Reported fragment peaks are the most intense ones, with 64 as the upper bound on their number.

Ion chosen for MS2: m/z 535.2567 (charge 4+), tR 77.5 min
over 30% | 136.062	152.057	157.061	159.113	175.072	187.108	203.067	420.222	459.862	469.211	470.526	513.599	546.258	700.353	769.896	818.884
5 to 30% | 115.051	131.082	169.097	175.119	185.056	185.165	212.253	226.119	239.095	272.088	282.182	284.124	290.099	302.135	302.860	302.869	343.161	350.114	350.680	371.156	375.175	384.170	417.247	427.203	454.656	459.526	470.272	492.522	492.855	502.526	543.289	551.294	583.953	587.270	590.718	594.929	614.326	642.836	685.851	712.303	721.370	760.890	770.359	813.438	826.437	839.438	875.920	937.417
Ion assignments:
y(1)+ +R 175.119
y(3)+ +LE 417.247
y(6)+ +AGS(+79.97) 712.303
y(8)+ +PQ 937.417
y(8)++ 469.211
y(14)++ 770.359
y(15)++ +P 818.884
y(15)+++ 546.258
y(16)+++ +L 583.953
b(2)+ +SD 203.067
b(3)+ +S 290.099
y(5)-H3PO4+ 543.289
y(6)-H3PO4+ 614.326
y(8)-H3PO4+ 839.438
y(8)-H3PO4++ 420.222
y(13)-H3PO4++ 685.851
y(14)-H3PO4++ 721.370
y(15)-H3PO4++ 769.896
y(16)-H3PO4++ 826.437
b(2)-H2O+ 185.056
b(3)-H2O+ 272.088
b(4)-H2O+ 371.156
a(2)+ 175.072
int SV-CO 159.113
int PA 169.097
int SV 187.108
int PQ 226.119
int LPA 282.182
int DSV-H2O 284.124
int DSV 302.135
int PASHGH 587.270
Top hit: SDSVLPASHGHLPQAGS(+79.97)LER - 99%
Mods: phosphorylation on S17 | Calculated mass: 2136.9953 Da | Matched intensity: 53% | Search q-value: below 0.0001 | Protein: Misshapen-like kinase 1 (MINK1, Q8N4C8) | Measured neutral mass: 2136.998 Da | Order not fixed by the main ion series: S1-D2, A7-L12, P13-Q14, A15-S17, L18-E19

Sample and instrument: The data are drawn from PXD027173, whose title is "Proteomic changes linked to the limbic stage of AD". Species sampled: Homo sapiens. Conditions of this sample: material: brain tissue, entorhinal cortex; clinical group: Alzheimer's disease (Braak stage III-IV); extract: Fe(III)-IMAC phosphopeptide enrichment. The peptides come from proteins digested with trypsin. The instrument in this experiment was Q Exactive HF; ions were fragmented by HCD.